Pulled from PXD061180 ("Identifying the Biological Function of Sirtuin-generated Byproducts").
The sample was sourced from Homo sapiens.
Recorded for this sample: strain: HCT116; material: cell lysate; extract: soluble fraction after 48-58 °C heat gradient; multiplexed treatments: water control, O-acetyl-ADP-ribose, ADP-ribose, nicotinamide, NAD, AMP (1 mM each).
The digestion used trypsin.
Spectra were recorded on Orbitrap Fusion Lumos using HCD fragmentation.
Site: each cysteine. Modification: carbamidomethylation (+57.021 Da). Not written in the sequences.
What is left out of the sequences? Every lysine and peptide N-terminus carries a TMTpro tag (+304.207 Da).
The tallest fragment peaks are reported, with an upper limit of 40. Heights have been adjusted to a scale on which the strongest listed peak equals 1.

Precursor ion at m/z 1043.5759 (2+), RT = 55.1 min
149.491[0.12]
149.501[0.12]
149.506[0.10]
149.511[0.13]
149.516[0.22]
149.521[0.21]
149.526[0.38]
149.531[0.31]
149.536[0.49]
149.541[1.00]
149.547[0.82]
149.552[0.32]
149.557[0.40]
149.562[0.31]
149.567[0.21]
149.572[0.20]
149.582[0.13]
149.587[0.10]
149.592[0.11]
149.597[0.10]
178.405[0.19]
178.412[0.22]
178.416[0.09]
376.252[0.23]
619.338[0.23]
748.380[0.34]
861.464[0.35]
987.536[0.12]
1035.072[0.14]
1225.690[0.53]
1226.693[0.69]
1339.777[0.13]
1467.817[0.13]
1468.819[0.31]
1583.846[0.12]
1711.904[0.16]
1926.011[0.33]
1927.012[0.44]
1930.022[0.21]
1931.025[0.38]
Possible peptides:
  AQDEIPALSVSRPQTGL, favoured, 70%
  none of these, outside chance, 30%
Measured neutral mass: 2085.137 Da
Assigned peaks:
1225.690	y12
1467.817	y14
376.252	b1
619.338	b3
748.380	b4
861.464	b5
1035.072	p-NH3^2
1226.693	y12+i